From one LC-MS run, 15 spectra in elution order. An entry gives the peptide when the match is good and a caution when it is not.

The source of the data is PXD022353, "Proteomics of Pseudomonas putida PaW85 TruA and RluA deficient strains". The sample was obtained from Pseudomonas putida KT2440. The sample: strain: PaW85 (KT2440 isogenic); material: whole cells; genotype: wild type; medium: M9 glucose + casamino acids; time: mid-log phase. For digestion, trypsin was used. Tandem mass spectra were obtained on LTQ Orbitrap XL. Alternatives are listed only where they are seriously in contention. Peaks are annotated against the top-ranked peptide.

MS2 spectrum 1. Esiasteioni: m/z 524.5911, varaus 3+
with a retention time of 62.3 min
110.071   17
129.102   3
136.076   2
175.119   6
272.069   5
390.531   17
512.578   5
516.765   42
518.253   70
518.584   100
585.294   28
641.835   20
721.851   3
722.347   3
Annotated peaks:
175.119,y1
516.765,y8++
585.294,y9++
390.531,y9+++
641.835,y10++
721.851,y11++
272.069,b2-NH3
518.253,parent-H2O+++
518.584,parent-NH3+++
110.071,imm(H)
722.347,y11++ isotope
Sequences that fit:
  QC[Carbamidomethyl]LHGIEREC[Carbamidomethyl]LR isolated at M+1 | 90%

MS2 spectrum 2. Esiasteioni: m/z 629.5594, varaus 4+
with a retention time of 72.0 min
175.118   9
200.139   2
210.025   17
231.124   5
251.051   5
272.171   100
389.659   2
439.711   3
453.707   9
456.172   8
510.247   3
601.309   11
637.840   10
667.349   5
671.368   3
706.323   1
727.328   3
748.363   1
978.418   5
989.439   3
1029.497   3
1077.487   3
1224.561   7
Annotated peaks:
175.118,y1
272.171,y2
727.328,y6
748.363,y13++
453.707,b8++
510.247,b9++
456.172,PEND internal
Sequences that fit:
  KHTSDEAHIFVGVQTHPENDPR isolated at M+1 | 60%
  something else | 40%

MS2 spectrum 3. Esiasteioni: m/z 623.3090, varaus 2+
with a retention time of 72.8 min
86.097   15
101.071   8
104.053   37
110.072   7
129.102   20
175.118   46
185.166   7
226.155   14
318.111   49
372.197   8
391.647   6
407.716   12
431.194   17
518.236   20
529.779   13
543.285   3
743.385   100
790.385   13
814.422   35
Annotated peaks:
175.118,y1
518.236,y4
743.385,y6
372.197,y6++
814.422,y7
407.716,y7++
529.779,y9++
318.111,b3
431.194,b4
226.155,PK internal
86.097,imm(L/I)
104.053,imm(M)
Sequences that fit:
  ADMLAPKPMDR isolated at M+1 | 99%

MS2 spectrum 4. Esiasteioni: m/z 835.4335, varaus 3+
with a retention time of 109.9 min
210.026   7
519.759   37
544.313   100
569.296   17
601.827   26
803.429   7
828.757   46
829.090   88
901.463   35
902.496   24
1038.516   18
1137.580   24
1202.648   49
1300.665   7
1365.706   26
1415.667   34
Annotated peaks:
803.429,y7
902.496,y8
544.313,y10++
1202.648,y11
601.827,y11++
1365.706,y12
1038.516,b8
519.759,b8++
1137.580,b9
569.296,b9++
1415.667,b11
828.757,parent-H2O+++
829.090,parent-NH3+++
Sequences that fit:
  NQRPELWNVYN[Deamidated]GKVNKGESIR isolated at M+2 | 90%

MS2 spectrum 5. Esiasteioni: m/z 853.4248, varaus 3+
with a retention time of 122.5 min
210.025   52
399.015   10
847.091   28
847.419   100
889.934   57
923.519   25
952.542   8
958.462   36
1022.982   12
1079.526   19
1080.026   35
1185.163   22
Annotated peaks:
889.934,y14++
958.462,y15++
1022.982,y16++
1079.526,y17++
847.091,parent-H2O+++
847.419,parent-NH3+++
1080.026,y17++ isotope
Sequences that fit:
  QSAILEHPVFNRYHSETELMR isolated at M+1 | 60%
  something else | 40%

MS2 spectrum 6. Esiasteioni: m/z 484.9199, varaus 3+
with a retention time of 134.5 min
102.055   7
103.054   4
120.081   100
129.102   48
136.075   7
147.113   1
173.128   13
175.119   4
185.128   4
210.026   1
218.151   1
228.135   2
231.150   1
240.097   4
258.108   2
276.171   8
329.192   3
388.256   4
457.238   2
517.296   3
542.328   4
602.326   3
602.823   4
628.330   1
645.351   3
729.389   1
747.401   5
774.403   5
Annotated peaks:
147.113,y1
218.151,y2
388.256,y4
517.296,y5
645.351,y6
774.403,y7
129.102,y1-H2O
628.330,y6-NH3
173.128,a2
102.055,imm(E)
136.075,imm(Y)
Sequences that fit:
  SLNSYIEQEGLAK isolated at M+1 | 90%

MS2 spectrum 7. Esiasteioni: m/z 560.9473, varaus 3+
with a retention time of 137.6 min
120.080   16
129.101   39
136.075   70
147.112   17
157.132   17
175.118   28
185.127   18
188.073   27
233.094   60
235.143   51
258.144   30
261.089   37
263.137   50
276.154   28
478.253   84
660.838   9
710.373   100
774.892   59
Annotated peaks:
147.112,y1
276.154,y2
660.838,y11++
710.373,y12++
774.892,y13++
261.089,b2
129.101,y1-H2O
258.144,y2-H2O
233.094,a2
136.075,imm(Y)
Sequences that fit:
  MEVIRLPGYTEDEK isolated at M+1 | 90%

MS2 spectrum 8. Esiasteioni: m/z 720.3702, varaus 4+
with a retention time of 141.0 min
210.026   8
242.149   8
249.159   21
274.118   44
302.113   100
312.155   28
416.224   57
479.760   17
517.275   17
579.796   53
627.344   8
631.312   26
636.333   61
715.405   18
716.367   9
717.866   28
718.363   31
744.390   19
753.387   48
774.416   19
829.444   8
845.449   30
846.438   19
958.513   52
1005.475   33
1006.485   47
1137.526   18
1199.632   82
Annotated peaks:
958.513,y9
479.760,y9++
627.344,b5
774.416,b6
579.796,b10++
636.333,b11++
717.866,b12++
753.387,b13++
744.390,b13-H2O++
312.155,PVD internal
718.363,b12++ isotope
Sequences that fit:
  RHPHVFPTGELYAPVDTPSLSEAQVK isolated at M+3 | 90%

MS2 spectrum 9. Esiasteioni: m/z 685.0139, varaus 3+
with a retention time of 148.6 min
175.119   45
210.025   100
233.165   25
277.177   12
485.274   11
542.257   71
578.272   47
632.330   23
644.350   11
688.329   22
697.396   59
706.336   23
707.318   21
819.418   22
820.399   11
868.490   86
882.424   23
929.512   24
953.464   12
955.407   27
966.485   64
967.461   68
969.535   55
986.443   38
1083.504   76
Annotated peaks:
986.443,y8
1083.504,y9
542.257,y9++
277.177,b5++
868.490,b8
969.535,b9
485.274,b9++
953.464,b17++
Sequences that fit:
  SVRLPISDTPSEMTEVYK isolated at M+1 | 90%

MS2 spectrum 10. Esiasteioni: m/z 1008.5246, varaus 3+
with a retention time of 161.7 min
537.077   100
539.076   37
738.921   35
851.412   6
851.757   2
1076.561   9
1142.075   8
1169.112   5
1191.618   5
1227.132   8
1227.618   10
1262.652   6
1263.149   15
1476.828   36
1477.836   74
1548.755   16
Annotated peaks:
1076.561,y19++
1142.075,y20++
1191.618,y21++
1227.132,y22++
1262.652,y23++
1263.149,y23++ isotope
Sequences that fit:
  LSGQLAAVMPAHVIYPQVDNQPAGFSRR isolated at M+1 | 55%
  something else | 45%

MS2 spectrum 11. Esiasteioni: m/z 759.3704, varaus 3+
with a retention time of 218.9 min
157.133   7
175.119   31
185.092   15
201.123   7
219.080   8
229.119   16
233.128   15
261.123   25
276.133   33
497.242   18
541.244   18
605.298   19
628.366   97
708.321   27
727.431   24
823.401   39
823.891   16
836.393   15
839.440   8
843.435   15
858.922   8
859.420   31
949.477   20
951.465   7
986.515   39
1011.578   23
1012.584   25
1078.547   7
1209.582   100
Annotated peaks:
708.321,y6
836.393,y7
949.477,y8
1209.582,y10
605.298,y10++
229.119,b2
201.123,a2
Sequences that fit:
  LDANYFQTLPYLQNFNEGK isolated at M+1 | 75%
  LDAN[Deamidated]YFQTLPYLQNFNEGK | 10%
  something else | 15%
Either deamidation, or the instrument picked a heavier isotope.

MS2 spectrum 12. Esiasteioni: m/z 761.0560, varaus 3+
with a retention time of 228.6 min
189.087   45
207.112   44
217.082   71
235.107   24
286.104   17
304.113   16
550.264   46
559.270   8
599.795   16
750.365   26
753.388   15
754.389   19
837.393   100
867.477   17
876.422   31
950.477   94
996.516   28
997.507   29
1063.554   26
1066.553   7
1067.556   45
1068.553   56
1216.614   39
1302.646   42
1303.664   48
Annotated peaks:
750.365,y6
837.393,y7
950.477,y8
1063.554,y9
235.107,b2
876.422,b8
559.270,b11++
1216.614,b12
550.264,b11-H2O++
599.795,b12-H2O++
207.112,a2
754.389,parent-H2O+++
Sequences that fit:
  YAGQDKVNPGSVILSAEMMLR isolated at M+2 | 80%
  YAGKDQVNPGSVILSAEMMLR isolated at M+2 | 10%
More than one peptide fits the precursor and some of the fragments.

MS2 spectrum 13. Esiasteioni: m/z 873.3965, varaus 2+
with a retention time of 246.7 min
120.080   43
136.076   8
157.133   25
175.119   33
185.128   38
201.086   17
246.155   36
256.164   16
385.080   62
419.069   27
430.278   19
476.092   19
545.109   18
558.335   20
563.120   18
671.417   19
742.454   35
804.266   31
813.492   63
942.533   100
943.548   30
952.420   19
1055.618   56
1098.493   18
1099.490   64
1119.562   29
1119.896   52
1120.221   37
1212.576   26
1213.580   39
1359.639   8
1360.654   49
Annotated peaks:
175.119,y1
246.155,y2
430.278,y4
558.335,y5
671.417,y6
742.454,y7
813.492,y8
942.533,y9
1055.618,y10
419.069,b3
476.092,b4
563.120,b5
804.266,b7
545.109,b5-H2O
157.133,AL-CO internal
185.128,AL internal
201.086,EA internal
256.164,AAL internal
Sequences that fit:
  C[Pyro-carbamidomethyl]DC[Carbamidomethyl]GSQLEAALQAIAR | 75%
  something else | 25%

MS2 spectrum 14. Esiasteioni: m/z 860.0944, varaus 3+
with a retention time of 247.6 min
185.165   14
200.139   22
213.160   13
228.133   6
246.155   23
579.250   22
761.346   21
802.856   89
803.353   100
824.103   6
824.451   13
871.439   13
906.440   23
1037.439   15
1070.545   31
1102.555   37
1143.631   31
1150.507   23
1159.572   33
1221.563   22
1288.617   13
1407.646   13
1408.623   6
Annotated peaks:
246.155,y2
579.250,y5
906.440,y8
1102.555,y10
1159.572,y11
871.439,b9
1070.545,b11
1288.617,b13
Sequences that fit:
  LATSGEQALAQM[Oxidation]AEGPVDLVMSDAR isolated at M+2 | 90%

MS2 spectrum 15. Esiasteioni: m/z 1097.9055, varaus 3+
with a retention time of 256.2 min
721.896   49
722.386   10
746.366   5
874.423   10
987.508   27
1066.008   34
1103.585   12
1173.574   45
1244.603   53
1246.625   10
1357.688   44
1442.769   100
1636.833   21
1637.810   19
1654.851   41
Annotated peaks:
746.366,y6
874.423,y7
987.508,y8
1173.574,y10
1244.603,y11
1357.688,y12
1654.851,y15
1636.833,b16
Sequences that fit:
  LVTGGKPIAGDGFFFEPTVLADALQDDEIVR isolated at M+1 | 50%
  LVTGGKALPGDGFFFEPTVLADALQDDEIVR isolated at M+1 | 10%
  something else | 40%
More than one peptide fits the precursor and some of the fragments.